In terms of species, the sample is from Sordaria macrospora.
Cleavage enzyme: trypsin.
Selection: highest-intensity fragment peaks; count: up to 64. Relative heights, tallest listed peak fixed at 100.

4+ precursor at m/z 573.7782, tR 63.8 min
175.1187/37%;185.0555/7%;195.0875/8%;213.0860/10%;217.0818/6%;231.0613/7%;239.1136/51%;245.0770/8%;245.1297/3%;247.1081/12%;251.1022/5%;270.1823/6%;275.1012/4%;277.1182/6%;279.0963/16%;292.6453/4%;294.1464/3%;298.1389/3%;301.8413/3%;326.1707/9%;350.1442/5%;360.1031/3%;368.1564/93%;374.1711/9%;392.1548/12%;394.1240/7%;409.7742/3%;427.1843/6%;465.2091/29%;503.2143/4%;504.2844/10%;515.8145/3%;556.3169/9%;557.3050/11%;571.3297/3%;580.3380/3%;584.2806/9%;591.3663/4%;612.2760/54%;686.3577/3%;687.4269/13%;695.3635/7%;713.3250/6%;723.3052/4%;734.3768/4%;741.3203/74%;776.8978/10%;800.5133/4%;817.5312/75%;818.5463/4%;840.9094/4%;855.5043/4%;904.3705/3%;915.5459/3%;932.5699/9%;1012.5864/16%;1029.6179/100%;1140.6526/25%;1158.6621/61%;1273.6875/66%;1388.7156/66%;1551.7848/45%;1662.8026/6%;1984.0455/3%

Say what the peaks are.
175.1187 y1 +R
591.3663 y4 +FIR
932.5699 y7 +DLL
1029.6179 y8 +P
1158.6621 y9 +E
1273.6875 y10 +D
1388.7156 y11 +D
1551.7848 y12 +Y
840.9094 y13^2+ +E
239.1136 b2 +TH
368.1564 b3 +E
465.2091 b4 +P
612.2760 b5 +F
741.3203 b6 +E
687.4269 y5-NH3
800.5133 y6-NH3
915.5459 y7-NH3
1012.5864 y8-NH3
1140.6526 y9-H2O
1662.8026 y13-H2O
350.1442 b3-H2O
723.3052 b6-H2O
584.2806 a5
713.3250 a6
213.0860 PD internal
217.0818 DE-CO internal
231.0613 DD internal
245.0770 DE internal
245.1297 PF internal
251.1022 YD-CO internal
277.1182 FE internal
279.0963 YD internal
326.1707 PDL internal
360.1031 DDE internal
374.1711 EPF internal
394.1240 YDD internal
503.2143 EPFE internal

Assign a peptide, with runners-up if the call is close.
THEPFEYDDEPDLLFIRR
Confidence: very high, 98%

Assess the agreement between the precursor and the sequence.
Referenced to the computed m/z of 573.7787, the error is -0.9 ppm.